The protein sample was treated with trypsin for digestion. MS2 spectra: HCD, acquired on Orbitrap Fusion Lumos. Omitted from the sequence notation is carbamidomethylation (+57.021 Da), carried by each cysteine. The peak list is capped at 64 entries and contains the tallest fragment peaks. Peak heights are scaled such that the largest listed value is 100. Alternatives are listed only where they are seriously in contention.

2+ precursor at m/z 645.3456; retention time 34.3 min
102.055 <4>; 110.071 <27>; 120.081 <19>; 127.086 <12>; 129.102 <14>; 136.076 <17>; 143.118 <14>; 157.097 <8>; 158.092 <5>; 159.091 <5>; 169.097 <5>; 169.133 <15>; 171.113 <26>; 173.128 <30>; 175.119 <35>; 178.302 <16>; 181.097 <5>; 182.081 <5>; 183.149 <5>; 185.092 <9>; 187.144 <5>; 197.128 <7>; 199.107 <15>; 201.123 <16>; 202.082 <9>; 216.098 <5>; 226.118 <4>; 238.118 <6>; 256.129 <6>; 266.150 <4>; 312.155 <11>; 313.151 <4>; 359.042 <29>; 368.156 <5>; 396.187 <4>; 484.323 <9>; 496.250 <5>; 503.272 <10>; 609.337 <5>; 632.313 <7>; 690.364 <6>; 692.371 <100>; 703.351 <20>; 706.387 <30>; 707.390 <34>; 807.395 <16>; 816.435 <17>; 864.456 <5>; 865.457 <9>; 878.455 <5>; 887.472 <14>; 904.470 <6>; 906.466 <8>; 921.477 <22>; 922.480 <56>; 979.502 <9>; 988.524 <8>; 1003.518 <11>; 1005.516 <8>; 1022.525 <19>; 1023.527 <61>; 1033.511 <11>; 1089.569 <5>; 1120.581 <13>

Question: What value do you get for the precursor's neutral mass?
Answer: 1288.677 Da; that is (m/z − 1.00728) times 2.

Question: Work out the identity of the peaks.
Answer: 175.119 y1 +R, 496.250 y4 +GTY, 609.337 y5 +L, 706.387 y6 +P, 864.456 y8 +GT, 921.477 y9 +G, 1022.525 y10 +T, 171.113 b2 +GL, 158.092 y1-17, 143.118 a2, 216.098 internal-TGG, 238.118 internal-PTG-18, 256.129 internal-PTG, 313.151 internal-PTGG, 136.076 imm(Y)

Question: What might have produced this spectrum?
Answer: GLPTGGTPLGTYR, 99%

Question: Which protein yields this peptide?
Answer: Glucosamine-6-phosphate isomerase (O3P69_013389, A0AAW0TZY7), residues 102 to 114.